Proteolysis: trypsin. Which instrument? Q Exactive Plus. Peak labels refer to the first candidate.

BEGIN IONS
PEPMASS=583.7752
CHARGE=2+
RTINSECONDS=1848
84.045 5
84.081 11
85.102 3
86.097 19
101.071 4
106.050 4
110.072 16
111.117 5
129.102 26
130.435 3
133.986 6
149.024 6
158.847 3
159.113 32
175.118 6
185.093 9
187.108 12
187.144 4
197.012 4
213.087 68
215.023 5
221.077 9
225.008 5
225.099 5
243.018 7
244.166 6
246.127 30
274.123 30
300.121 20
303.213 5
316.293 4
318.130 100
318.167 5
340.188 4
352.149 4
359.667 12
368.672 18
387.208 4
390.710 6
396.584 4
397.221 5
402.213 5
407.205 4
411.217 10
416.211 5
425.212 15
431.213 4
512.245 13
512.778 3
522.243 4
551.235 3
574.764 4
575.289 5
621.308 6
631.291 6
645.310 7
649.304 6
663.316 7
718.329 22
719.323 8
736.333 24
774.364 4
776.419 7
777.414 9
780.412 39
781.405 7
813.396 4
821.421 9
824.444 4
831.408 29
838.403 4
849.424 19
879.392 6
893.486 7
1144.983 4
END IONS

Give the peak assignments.
106.050	y1
221.077	y2
318.130	y3
431.213	y4
879.392	y8
187.108	b2
425.212	b4
512.245	b5
649.304	b6
736.333	b7
368.672	b7(2+)
849.424	b8
300.121	y3-H2O
407.205	b4-H2O
631.291	b6-H2O
718.329	b7-H2O
359.667	b7-H2O(2+)
831.408	b8-H2O
416.211	b8-H2O(2+)
522.243	b10-H2O(2+)
159.113	a2
397.221	a4
621.308	a6
821.421	a8
574.764	precursor-H2O(2+)
185.093	PD-CO internal
213.087	PD internal
225.099	HS internal
86.097	immonium L/I
110.072	immonium H

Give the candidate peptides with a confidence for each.
SVTHSHSLPDS (secure)

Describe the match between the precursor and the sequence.
Since the calculated m/z is 583.7755, the error works out to -0.4 ppm.

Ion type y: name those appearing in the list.
y1, y2, y3, y4 and y8.